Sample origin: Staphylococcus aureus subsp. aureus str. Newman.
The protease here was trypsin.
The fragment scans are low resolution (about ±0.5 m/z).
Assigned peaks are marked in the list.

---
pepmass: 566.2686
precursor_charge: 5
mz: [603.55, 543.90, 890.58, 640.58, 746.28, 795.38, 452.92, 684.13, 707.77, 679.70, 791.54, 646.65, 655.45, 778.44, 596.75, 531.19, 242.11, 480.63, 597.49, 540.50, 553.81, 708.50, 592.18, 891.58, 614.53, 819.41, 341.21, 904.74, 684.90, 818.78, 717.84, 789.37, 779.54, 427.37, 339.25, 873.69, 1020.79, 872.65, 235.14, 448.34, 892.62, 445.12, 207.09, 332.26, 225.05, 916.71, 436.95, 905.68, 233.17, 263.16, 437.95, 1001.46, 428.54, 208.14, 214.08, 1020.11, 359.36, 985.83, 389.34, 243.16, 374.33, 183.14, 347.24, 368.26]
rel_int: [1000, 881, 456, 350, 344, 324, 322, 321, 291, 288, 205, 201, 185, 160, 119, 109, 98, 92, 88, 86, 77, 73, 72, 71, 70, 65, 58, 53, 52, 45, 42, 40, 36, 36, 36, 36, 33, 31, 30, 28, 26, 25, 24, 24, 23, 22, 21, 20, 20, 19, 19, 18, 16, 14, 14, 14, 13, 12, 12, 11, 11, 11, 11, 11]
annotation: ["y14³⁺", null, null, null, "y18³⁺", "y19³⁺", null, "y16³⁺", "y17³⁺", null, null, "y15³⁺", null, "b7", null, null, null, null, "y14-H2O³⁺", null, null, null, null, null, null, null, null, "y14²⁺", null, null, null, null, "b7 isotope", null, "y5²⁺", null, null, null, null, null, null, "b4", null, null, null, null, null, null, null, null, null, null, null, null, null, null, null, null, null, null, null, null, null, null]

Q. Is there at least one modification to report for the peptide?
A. Yes, it carries oxidation on M17.

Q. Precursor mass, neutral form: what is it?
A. The calculation (m/z − 1.00728) × 5 returns 2826.307 Da.

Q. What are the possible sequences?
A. LPYAFDALEPHFDKETM(ox)EIHHDR
Estimated probability: 0.90
Competing matches: LPYAFDALEPH(ox)FDKETMEIHHDR (confidence 0.05)